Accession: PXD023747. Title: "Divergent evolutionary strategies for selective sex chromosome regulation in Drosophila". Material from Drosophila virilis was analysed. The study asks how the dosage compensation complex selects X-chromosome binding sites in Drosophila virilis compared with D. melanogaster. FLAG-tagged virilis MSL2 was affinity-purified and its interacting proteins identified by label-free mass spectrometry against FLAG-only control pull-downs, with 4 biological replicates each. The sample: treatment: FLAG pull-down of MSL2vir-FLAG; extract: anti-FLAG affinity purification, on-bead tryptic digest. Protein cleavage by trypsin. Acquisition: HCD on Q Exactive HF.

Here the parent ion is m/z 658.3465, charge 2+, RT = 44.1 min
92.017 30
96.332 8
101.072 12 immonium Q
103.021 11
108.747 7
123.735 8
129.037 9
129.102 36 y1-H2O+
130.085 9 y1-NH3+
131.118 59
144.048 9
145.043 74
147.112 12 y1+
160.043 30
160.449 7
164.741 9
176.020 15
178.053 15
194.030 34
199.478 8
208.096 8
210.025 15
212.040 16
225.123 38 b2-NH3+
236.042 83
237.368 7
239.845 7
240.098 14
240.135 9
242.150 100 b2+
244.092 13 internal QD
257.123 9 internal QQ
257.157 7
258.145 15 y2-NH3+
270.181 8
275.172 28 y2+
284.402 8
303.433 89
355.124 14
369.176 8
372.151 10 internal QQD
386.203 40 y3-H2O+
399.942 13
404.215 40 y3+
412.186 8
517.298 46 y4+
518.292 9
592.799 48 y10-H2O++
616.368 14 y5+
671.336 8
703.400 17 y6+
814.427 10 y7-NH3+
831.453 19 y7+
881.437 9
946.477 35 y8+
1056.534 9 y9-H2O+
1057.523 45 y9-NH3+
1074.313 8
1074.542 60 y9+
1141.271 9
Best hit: IQQDQSVIEQK
Estimated probability: 99%
Other possibilities: none
Modifications: none
Chemical formula: C55H94N16O21
Calculated monoisotopic mass: 1314.6779 Da
Bonds covered: 9 of 10
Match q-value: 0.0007
From protein: Ribosomal protein L30 ferredoxin-like fold domain-containing protein (Dvir\GJ17314, B4LUH6)
Residues whose order the peaks leave open: I1-Q2